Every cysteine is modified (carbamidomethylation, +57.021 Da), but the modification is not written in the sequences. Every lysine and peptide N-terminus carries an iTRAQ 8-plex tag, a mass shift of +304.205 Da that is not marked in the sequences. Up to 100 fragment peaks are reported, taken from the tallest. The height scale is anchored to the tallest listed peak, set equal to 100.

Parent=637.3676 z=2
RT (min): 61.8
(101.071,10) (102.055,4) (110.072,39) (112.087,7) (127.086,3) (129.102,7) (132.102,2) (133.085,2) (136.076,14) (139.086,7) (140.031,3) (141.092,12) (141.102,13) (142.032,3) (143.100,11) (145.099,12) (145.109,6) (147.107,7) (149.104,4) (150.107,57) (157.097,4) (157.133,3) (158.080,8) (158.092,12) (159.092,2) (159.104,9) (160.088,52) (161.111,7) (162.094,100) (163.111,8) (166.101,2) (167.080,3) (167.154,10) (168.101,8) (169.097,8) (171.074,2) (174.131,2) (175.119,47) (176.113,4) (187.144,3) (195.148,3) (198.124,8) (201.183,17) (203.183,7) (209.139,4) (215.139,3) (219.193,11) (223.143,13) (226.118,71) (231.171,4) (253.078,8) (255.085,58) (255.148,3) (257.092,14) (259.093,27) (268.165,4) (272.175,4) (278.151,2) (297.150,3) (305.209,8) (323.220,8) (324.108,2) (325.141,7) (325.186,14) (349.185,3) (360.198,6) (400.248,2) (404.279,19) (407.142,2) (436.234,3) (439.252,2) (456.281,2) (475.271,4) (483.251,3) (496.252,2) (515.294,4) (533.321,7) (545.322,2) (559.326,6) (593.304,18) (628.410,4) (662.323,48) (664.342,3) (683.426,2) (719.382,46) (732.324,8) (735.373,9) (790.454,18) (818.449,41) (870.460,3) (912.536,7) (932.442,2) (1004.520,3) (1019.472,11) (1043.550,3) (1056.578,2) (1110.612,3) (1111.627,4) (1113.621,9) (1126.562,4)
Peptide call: VEEGVPQVL (confidence 55%); else other (confidence 45%)
Observed mass: 1272.721 Da
Fragment assignments: 101.071 (Q immonium), 102.055 (E immonium), 132.102 (y1), 231.171 (y2), 305.209 (cleaved tag), 404.279 (b1), 439.252 (y4-NH3), 456.281 (y4), 533.321 (b2), 719.382 (b4), 790.454 (a5), 818.449 (b5), 870.460 (y8), 1043.550 (b7)

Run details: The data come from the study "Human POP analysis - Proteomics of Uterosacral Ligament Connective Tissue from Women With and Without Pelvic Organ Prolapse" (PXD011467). Species: Homo sapiens. Sample conditions: material: uterosacral ligament connective tissue. The protease here was trypsin. The instrument in this experiment was Q Exactive.